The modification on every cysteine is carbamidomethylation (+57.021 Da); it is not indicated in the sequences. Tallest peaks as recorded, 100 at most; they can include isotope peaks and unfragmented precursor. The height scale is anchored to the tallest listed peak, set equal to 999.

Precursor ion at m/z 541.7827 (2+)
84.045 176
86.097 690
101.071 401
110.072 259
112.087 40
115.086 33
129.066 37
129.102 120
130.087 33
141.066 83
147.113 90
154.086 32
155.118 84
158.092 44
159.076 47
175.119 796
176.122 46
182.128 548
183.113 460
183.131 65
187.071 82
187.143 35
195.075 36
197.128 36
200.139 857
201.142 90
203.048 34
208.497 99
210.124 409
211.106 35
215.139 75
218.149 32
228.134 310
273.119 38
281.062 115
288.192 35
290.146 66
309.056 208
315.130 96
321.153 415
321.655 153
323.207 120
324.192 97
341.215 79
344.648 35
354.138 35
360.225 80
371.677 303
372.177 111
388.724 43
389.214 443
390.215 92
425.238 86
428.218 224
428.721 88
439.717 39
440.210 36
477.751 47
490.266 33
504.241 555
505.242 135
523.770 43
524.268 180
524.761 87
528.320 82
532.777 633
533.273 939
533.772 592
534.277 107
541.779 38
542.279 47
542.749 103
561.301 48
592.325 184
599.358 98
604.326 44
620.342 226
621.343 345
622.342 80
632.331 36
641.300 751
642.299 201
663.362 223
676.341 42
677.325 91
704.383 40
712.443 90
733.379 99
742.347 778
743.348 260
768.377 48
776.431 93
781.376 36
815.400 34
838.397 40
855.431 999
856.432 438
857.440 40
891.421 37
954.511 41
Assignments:
- y7, 855.43
- precursor-NH3 2+, 533.27
- a2, 200.14
- y1, 175.12
- y6, 742.35
- y5, 641.30
- Imm-L/I, 86.10
- precursor-H2O 2+, 532.78
- precursor-NH3 2+ iso1, 533.77
- y4, 504.24
- y3, 389.21
- y7 iso1, 856.43
- y5 2+, 321.15
- b2-H2O, 210.12
- a1, 101.07
- b2, 228.13
- y6 2+, 371.68
- y6 iso1, 743.35
- Imm-H, 110.07
- y7 2+, 428.22
- y5 iso1, 642.30
- Imm-Q-NH3, 84.05
- y5 2+ iso1, 321.66
- y4 iso1, 505.24
- b3-H2O, 323.21
- y6 2+ iso1, 372.18
- precursor-NH3 2+ iso2, 534.28
- b3-NH3, 324.19
- y3 iso1, 390.22
- b6-NH3, 677.33
- a2 iso1, 201.14
- y7 2+ iso1, 428.72
- b4-NH3, 425.24
- b3, 341.22
- LT internal, 215.14
- y2, 290.15
- y8 2+, 477.75
- precursor 2+ iso1, 542.28
- y1 iso1, 176.12
- y1-NH3, 158.09
- b6-H2O, 676.34
- y7 iso2, 857.44
- y7-NH3, 838.40
- Imm-R-NH3, 112.09
- y2-NH3, 273.12
- precursor 2+, 541.78
- b8-NH3, 891.42
- LT-H2O internal, 197.13
- LT-CO internal, 187.14
- b2-NH3, 211.11
- THD internal, 354.14
Proposed sequence: QVLTHDVDR
Confidence: near certain
Could also be: n/a
PTMs: none | Elemental formula: C45H75N15O16 | Monoisotopic mass: 1081.5516 Da | Precursor mass error: -0.7 ppm | Bond coverage: 8 of 8 | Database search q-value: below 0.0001 | Species: Amycolatopsis mediterranei | Precursor neutral mass: 1081.551 Da | Order taken from the database: none

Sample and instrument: This one is from Amycolatopsis mediterranei S699. Experimental condition: material: cells. The digesting enzyme was trypsin. Data were collected on Q Exactive.